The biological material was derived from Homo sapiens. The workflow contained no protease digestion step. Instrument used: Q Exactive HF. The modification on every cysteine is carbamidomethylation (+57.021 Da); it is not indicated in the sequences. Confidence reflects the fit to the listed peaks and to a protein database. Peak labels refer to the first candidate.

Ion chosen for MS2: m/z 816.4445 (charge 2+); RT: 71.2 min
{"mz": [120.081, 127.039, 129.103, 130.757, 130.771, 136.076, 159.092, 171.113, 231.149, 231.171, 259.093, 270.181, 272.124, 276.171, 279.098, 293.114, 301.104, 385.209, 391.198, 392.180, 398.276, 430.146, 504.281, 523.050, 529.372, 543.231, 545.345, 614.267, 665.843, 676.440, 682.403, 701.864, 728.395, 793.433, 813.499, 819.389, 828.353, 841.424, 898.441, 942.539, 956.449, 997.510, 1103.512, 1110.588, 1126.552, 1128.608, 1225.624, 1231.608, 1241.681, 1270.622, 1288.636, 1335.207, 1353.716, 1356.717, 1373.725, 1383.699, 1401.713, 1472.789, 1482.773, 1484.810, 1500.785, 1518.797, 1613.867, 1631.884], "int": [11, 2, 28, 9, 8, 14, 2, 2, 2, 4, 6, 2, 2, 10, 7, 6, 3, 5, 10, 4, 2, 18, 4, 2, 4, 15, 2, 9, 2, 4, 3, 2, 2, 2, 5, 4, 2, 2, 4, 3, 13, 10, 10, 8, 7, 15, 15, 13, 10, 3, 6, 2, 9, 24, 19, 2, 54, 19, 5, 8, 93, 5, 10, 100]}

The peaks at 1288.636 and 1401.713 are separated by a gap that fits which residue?
They sit 113.077 apart, and that matches leucine or isoleucine (L/I) (residue mass 113.084).

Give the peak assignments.
imm F 120.081; int LG 171.113; y2 231.171; int EE 259.093; int GLV 270.181; b2 276.171; b3 391.198; int KGLV 398.276; b4 504.281; y5 529.372; y6 676.440; y7 813.499; b7 819.389; y8 942.539; b8 956.449; b9 1103.512; y10-H2O 1110.588; y10 1128.608; b10 1231.608; y11 1241.681; b11-H2O 1270.622; b11 1288.636; y12 1356.717; a12 1373.725; b12-H2O 1383.699; b12 1401.713; a13 1472.789; b13-H2O 1482.773; y13 1484.810; b13 1500.785; precursor 1631.884

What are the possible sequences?
1. FKDLGEEHFKGLVL [0.99]

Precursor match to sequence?
The m/z should be 816.4432 in theory, so the error is +1.6 ppm.

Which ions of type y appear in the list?
y2, y5, y6, y7, y8, y10, y11, y12 and y13.

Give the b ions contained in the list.
b2, b3, b4, b7, b8, b9, b10, b11, b12 and b13.

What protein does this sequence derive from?
Albumin (ALB, P02769, Bos taurus), residues 35 to 48.